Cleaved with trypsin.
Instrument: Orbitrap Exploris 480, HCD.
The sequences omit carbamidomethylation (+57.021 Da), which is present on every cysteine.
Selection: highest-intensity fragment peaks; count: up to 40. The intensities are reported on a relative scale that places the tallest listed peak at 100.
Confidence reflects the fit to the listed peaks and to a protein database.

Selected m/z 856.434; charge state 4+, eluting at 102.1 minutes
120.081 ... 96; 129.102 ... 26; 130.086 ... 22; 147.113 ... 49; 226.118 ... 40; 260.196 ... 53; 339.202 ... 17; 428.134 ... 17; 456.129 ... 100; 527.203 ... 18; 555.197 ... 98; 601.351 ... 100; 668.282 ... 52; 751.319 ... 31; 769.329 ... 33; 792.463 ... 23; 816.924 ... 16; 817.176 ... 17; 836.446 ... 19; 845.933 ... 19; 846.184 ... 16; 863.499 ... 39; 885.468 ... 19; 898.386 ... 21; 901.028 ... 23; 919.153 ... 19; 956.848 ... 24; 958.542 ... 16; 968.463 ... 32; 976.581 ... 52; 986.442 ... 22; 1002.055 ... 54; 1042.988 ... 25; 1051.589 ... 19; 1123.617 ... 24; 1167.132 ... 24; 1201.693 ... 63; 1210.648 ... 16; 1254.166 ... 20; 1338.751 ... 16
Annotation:
147.113: y1+ +K
260.196: y2+ +I
792.463: y7+
863.499: y8+ +A
976.581: y9+ +L
1201.693: y11+ +PQ
601.351: y11++
1338.751: y12+ +H
901.028: y16++
958.542: y17++ +D
1002.055: y18++ +S
1051.589: y19++ +V
1123.617: y21++ +GS
1167.132: y22++ +S
1210.648: y23++ +S
1254.166: y24++ +S
836.446: y24+++
885.468: y25+++ +F
919.153: y26+++ +T
956.848: y27+++ +L
816.924: y30++++ +CHV
456.129: b3+ +[Carbamyl]-DCH
555.197: b4+ +V
668.282: b5+ +L
769.329: b6+ +T
986.442: b18++
1042.988: b19++ +L
968.463: b27+++
129.102: y1-H2O+
130.086: y1-NH3+
751.319: b6-H2O+
898.386: b7-H2O+
428.134: a3+
527.203: a4+
226.118: int. PQ
339.202: int. PQL
120.081: imm(F)
817.176: y30++++ 13C
Proposed peptides:
1. [Carbamyl]-DCHVLTFSSSGSVSDHLVLHPQLATGNFIIK	moderate, 80%
Neutral mass: 3421.707 Da